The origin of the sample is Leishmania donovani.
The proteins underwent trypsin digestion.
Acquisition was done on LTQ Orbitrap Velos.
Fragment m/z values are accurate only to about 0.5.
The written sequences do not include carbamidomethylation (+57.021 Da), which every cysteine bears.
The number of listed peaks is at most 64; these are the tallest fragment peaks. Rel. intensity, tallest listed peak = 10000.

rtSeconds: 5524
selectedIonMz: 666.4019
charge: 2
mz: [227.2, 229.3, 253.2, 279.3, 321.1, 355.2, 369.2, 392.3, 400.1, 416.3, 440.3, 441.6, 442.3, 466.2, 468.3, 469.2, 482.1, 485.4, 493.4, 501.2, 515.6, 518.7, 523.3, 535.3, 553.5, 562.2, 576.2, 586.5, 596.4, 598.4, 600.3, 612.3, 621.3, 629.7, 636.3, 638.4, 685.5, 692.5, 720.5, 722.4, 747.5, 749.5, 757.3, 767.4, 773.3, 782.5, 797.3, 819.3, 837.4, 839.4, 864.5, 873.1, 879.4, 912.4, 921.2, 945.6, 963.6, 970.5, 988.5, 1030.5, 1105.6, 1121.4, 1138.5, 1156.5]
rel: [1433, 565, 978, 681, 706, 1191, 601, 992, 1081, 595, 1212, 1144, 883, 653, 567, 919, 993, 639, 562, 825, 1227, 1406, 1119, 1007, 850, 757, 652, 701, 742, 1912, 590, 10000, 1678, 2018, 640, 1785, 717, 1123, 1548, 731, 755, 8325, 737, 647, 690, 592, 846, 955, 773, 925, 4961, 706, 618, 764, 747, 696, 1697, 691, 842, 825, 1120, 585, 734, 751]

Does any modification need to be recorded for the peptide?
No modifications to list.

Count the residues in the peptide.
Peptide length = 12 residues.

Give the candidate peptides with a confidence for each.
ILAAVDHPNIIR
Confidence: 99%

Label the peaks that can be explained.
227.2 -> b2, 369.2 -> b4, 468.3 -> b5, 515.6 -> y4, 553.5 -> y10 2+, 612.3 -> y5, 692.5 -> a7, 720.5 -> b7, 749.5 -> y6, 864.5 -> y7, 945.6 -> y8-H2O, 963.6 -> y8, 1105.6 -> y10